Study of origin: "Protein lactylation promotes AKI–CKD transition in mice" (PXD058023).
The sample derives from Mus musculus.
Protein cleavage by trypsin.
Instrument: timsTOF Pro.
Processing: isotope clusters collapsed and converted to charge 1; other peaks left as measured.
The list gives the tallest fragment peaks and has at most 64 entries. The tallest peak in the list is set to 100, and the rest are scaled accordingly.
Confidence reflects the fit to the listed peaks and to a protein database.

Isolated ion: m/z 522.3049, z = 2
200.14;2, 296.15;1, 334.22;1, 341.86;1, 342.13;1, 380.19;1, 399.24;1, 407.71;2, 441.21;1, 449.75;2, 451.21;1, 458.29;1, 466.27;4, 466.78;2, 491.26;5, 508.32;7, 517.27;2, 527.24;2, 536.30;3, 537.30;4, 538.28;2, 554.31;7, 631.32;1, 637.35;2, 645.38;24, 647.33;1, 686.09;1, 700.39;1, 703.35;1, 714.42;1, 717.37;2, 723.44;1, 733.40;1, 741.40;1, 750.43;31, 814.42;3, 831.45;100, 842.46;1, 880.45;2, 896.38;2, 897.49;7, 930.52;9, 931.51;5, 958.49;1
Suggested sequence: IVWHK[hydroxyisobutyryl]FK
How sure: very likely
Alternative assignments: none
Modifications: hydroxyisobutyrylation on K5
Chemical formula: C53H78N12O10
Share of listed intensity explained: 75%
Bond coverage: 6 of 6
Protein: Large ribosomal subunit protein uL29m (Mrpl47, Q8K2Y7)
Position in protein: 178-184
Species: Mus musculus
Precursor neutral mass: 1042.595 Da
Order not fixed by the main ion series: none
Labelled peaks:
  508.32 y3 +K[hydroxyisobutyryl]FK
  645.38 y4 +H
  831.45 y5 +W
  930.52 y6 +V
  399.24 b3 +IVW
  536.30 b4 +H
  750.43 b5 +K[hydroxyisobutyryl]
  897.49 b6 +F
  814.42 y5-NH3
  407.71 y5-NH3^2+
  733.40 b5-NH3
  637.35 internal VWHK[hydroxyisobutyryl]